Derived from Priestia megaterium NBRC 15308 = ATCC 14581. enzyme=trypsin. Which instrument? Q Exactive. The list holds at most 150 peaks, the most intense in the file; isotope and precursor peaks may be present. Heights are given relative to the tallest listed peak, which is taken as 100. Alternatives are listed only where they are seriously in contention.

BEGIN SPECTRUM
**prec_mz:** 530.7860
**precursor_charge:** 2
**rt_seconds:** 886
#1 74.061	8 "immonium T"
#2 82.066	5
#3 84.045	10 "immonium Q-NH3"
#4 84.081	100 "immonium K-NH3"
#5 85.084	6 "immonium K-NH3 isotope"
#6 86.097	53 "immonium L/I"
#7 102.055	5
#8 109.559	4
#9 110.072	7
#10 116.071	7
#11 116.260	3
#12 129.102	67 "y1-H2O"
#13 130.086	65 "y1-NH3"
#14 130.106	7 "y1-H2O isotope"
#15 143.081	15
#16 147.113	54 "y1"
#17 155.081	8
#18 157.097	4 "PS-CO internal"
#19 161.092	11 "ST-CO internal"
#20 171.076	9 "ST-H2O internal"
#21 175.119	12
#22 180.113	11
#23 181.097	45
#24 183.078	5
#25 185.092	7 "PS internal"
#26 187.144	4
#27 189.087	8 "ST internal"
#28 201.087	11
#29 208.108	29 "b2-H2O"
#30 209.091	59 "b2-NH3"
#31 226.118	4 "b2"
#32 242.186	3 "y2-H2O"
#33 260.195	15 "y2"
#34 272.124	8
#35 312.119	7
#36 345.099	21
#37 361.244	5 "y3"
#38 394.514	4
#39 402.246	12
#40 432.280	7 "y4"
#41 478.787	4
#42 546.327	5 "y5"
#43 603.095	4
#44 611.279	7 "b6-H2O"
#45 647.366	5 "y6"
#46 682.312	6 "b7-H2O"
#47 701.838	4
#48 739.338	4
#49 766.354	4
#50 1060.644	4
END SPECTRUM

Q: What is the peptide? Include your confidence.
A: QPSTTNATIK (99%)

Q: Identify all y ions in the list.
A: y1, y2, y3, y4, y5 and y6.

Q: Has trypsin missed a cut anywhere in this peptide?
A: None.